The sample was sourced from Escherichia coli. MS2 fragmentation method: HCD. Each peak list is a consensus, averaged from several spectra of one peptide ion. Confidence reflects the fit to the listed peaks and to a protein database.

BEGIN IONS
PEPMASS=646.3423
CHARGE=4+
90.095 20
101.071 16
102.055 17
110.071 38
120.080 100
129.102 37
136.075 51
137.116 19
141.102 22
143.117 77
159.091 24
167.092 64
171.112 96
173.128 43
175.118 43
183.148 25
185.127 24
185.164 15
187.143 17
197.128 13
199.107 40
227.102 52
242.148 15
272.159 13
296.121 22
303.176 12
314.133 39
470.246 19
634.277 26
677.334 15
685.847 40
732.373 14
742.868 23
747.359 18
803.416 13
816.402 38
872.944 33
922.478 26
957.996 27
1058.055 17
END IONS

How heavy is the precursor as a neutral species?
In daltons, 2581.340, from (m/z − 1.00728) × 4.

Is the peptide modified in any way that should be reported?
Affirmative: carbamidomethylation on H22.

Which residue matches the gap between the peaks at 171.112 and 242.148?
The observed gap, 71.036, agrees with the residue mass of alanine (A), 71.037.

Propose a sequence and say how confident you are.
VAAPESLAVLFNPARNEAYVTH[Carbamidomethyl]R
Posterior probability: 0.99
Runners-up: nothing close

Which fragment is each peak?
immonium E = 102.055, immonium H = 110.071, immonium F = 120.080, immonium Y = 136.075, a2 = 143.117, b2 = 171.112, y1 = 175.118, LA internal = 185.127, PE-CO internal = 199.107, PE internal = 227.102, b3 = 242.148, SLA internal = 272.159, PES-H2O internal = 296.121, PES internal = 314.133, y3 = 470.246, y11-NH3²⁺ = 677.334, y11²⁺ = 685.847, y5 = 732.373, y12²⁺ = 742.868, y6 = 803.416, y13²⁺ = 816.402, y14²⁺ = 872.944, y15²⁺ = 922.478, y16²⁺ = 957.996, y18²⁺ = 1058.055

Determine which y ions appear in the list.
y1, y3, y5, y6, y11, y12, y13, y14, y15, y16 and y18.

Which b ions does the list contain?
b2 and b3.

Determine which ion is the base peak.
The ion at m/z 120.080 is immonium F, corresponding to the immonium ion of phenylalanine.

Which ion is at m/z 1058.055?
m/z 1058.055 is y18²⁺: the last 18 residues (SLAVLFNPARNEAYVTHR), charge 2+.